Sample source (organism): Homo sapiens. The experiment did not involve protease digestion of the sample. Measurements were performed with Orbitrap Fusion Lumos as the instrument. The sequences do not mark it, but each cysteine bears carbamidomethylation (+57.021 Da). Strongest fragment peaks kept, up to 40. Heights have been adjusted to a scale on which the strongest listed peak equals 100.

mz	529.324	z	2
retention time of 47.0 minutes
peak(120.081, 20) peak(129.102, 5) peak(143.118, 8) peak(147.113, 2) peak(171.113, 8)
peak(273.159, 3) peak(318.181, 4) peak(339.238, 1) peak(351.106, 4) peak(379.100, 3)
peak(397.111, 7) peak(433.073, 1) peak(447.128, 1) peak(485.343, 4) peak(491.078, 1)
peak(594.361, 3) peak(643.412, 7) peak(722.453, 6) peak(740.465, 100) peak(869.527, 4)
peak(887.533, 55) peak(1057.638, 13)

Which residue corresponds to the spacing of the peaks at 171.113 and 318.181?
Observed 147.068, residue mass 147.068, matched to phenylalanine (F).

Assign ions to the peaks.
immonium F at 120.081, y1-H2O at 129.102, a2 at 143.118, y1 at 147.113, b2 at 171.113, b3 at 318.181, internal PLK at 339.238, y4 at 485.343, internal PGTPLK at 594.361, y6 at 643.412, y7-H2O at 722.453, y7 at 740.465, y8-H2O at 869.527, y8 at 887.533, precursor at 1057.638

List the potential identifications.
{"GIFPGTPLKK": 0.99}